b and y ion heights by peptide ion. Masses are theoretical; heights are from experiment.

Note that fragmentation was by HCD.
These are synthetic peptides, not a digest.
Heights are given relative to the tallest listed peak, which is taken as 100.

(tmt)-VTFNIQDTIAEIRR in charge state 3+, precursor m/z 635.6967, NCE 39
{175.12, 56} (y1)
{222.66, 23} (y3++)
{287.18, 2} (y4++)
{322.70, 7} (y5++)
{329.24, 21} (b1)
{331.22, 3} (y2)
{379.24, 7} (y6++)
{429.76, 67} (y7++)
{430.29, 36} (b2)
{444.30, 9} (y3)
{487.27, 5} (y8++)
{551.30, 6} (y9++)
{573.35, 7} (y4)
{577.35, 34} (b3)
{607.85, 6} (y10++)
{644.38, 23} (y5)
{664.87, 4} (y11++)
{691.40, 100} (b4)
{738.40, 3} (y12++)
{757.47, 6} (y6)
{788.93, 12} (y13++)
{804.48, 25} (b5)
{858.52, 11} (y7)
{865.99, 10} (b13++)
{932.54, 6} (b6)
{973.54, 7} (y8)
{1047.57, 12} (b7)
{1101.60, 3} (y9)
{1148.61, 3} (b8)
{1461.78, 1} (b11)

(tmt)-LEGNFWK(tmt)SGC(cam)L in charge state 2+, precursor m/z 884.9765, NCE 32
{292.13, 7} (y2)
{343.25, 78} (b1)
{472.30, 87} (b2)
{529.32, 14} (b3)
{643.36, 31} (b4)
{667.39, 100} (b7++)
{710.90, 45} (b8++)
{739.41, 28} (b9++)
{790.43, 31} (b5)
{793.44, 42} (y5)
{819.43, 58} (b10++)
{976.51, 16} (b6)
{979.52, 23} (y6)
{1126.59, 15} (y7)
{1240.63, 4} (y8)
{1297.66, 20} (y9)
{1426.70, 14} (y10)

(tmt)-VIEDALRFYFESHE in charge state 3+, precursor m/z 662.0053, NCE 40
{148.06, 9} (y1)
{285.12, 82} (y2)
{329.24, 56} (b1)
{372.15, 27} (y3)
{442.32, 29} (b2)
{501.19, 5} (y4)
{513.81, 34} (b7++)
{571.37, 24} (b3)
{587.35, 20} (b8++)
{648.26, 6} (y5)
{649.81, 4} (y10++)
{668.88, 43} (b9++)
{686.39, 100} (b4)
{742.41, 47} (b10++)
{757.43, 38} (b5)
{806.93, 94} (b11++)
{811.33, 3} (y6)
{850.45, 37} (b12++)
{870.51, 10} (b6)
{1114.50, 2} (y8)

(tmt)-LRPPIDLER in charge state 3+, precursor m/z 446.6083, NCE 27
{175.12, 39} (y1)
{250.18, 17} (b2++)
{417.25, 39} (y3)
{420.23, 22} (y7++)
{461.29, 100} (b6++)
{499.36, 6} (b2)
{517.83, 11} (b7++)
{532.27, 28} (y4)
{582.35, 61} (b8++)

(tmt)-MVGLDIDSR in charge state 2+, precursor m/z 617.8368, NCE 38
{175.12, 8} (y1)
{262.15, 100} (y2)
{361.21, 17} (b1)
{377.18, 1} (y3)
{460.28, 8} (b2)
{490.26, 12} (y4)
{517.30, 6} (b3)
{605.29, 1} (y5)
{630.38, 4} (b4)
{745.41, 19} (b5)
{775.39, 3} (y7)
{858.50, 2} (b6)
{874.46, 3} (y8)
{973.52, 14} (b7)
{1060.55, 1} (b8)

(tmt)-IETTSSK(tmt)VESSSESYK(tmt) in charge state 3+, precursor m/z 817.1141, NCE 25
{343.25, 25} (b1)
{376.28, 25} (y1)
{472.30, 25} (b2)
{603.36, 25} (b7++)
{626.37, 25} (y3)
{652.89, 50} (b8++)
{717.42, 100} (b9++)
{760.93, 25} (b10++)
{761.42, 25} (b5)
{801.44, 25} (y10++)
{804.45, 50} (b11++)
{912.49, 75} (b13++)
{989.52, 50} (y14++)
{1016.51, 50} (y7)
{1054.04, 75} (y15++)

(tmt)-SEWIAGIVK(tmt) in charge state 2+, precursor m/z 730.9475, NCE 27
{317.20, 15} (b1)
{376.28, 75} (y1)
{446.24, 63} (b2)
{475.34, 47} (y2)
{632.32, 41} (b3)
{645.45, 54} (y4)
{716.49, 100} (y5)
{745.41, 78} (b4)
{816.45, 46} (b5)
{829.57, 34} (y6)
{873.47, 16} (b6)
{1015.65, 27} (y7)
{1085.62, 30} (b8)
{1144.69, 11} (y8)

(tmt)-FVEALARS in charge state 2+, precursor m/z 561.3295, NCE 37
{106.05, 3} (y1)
{262.15, 5} (y2)
{333.19, 6} (y3)
{377.24, 41} (b1)
{446.27, 4} (y4)
{476.31, 21} (b2)
{508.81, 39} (b7++)
{517.31, 56} (y5)
{605.35, 58} (b3)
{646.35, 19} (y6)
{676.39, 100} (b4)
{745.42, 31} (y7)
{789.47, 54} (b5)
{860.51, 25} (b6)

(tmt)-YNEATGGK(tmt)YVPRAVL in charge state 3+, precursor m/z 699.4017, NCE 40
{132.10, 11} (y1)
{231.17, 38} (y2)
{393.23, 83} (b1)
{458.31, 6} (y4)
{507.28, 58} (b2)
{555.36, 91} (y5)
{587.88, 5} (y8++)
{616.39, 9} (y9++)
{636.32, 91} (b3)
{640.36, 88} (b8++)
{644.90, 22} (y10++)
{654.43, 21} (y6)
{695.42, 16} (y11++)
{707.36, 51} (b4)
{721.89, 100} (b9++)
{730.94, 32} (y12++)
{771.42, 72} (b10++)
{795.46, 13} (y13++)
{808.40, 16} (b5)
{817.49, 24} (y7)
{819.95, 8} (b11++)
{852.49, 30} (y14++)
{865.43, 9} (b6)
{922.45, 9} (b7)
{1231.77, 6} (y9)
{1288.79, 13} (y10)
{1389.84, 10} (y11)
{1460.88, 6} (y12)

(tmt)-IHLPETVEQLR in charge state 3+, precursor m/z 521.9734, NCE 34
{175.12, 8} (y1)
{240.66, 16} (b2++)
{288.20, 3} (y2)
{297.20, 5} (b3++)
{343.25, 24} (b1)
{345.73, 3} (b4++)
{410.25, 7} (b5++)
{416.26, 8} (y3)
{460.77, 2} (b6++)
{480.31, 100} (b2)
{486.26, 26} (y8++)
{545.30, 18} (y4)
{593.40, 43} (b3)
{644.37, 14} (y5)
{745.42, 36} (y6)
{874.46, 20} (y7)
{971.52, 25} (y8)

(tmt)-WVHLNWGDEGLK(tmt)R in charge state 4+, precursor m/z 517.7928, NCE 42
{175.12, 22} (y1)
{178.13, 1} (y2+++)
{326.69, 48} (b3++)
{351.74, 27} (y4++)
{383.23, 5} (b4++)
{416.25, 100} (b1)
{440.26, 11} (b5++)
{473.78, 5} (y6++)
{502.29, 26} (y7++)
{515.32, 94} (b2)
{518.62, 1} (y11+++)
{595.33, 22} (y8++)
{619.32, 2} (b8++)
{652.38, 44} (b3)
{702.48, 2} (y4)
{708.89, 9} (y10++)
{765.46, 2} (b4)
{777.42, 1} (y11++)
{879.50, 1} (b5)
{1003.57, 3} (y7)

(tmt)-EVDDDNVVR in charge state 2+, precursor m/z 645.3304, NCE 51
{175.12, 100} (y1)
{274.19, 15} (y2)
{359.21, 62} (b1)
{373.26, 6} (y3)
{458.28, 20} (b2)
{487.30, 46} (y4)
{573.31, 35} (b3)
{602.33, 16} (y5)
{688.34, 29} (b4)
{717.35, 8} (y6)
{803.36, 53} (b5)
{832.38, 2} (y7)
{917.40, 14} (b6)
{931.45, 1} (y8)